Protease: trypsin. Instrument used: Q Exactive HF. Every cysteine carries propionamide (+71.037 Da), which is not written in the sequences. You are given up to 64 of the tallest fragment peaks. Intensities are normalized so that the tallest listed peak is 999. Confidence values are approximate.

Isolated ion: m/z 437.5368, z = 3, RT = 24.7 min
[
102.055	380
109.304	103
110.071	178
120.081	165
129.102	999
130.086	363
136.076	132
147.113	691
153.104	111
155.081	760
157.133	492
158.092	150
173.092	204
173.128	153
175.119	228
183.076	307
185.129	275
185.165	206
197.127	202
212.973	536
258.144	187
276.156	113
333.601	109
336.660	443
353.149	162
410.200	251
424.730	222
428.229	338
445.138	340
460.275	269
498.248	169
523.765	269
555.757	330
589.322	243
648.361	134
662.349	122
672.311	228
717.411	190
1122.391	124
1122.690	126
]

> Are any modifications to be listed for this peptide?
Yes: oxidation on M4.

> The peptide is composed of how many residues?
11 amino acid residues.

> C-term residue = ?
Lysine, written K.

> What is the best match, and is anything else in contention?
1. EADM[Oxidation]MKEALEK (0.98)

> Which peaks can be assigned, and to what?
147.113: y1 | 276.156: y2 | 460.275: y4 | 589.322: y5 | 717.411: y6 | 424.730: y7(2+) | 498.248: y8(2+) | 555.757: y9(2+) | 129.102: y1-H2O | 130.086: y1-NH3 | 258.144: y2-H2O | 523.765: y9-CH4SO(2+) | 183.076: b2-H2O | 445.138: b4-H2O | 102.055: a1 | 173.092: a2

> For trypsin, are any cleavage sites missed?
Yes, 1: after K6.

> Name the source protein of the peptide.
N(G),N(G)-dimethylarginine dimethylaminohydrolase 1 (DDAH1, P56965), residues 101 to 111.

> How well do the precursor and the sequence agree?
Calculated m/z: 437.5371; error: -0.6 ppm.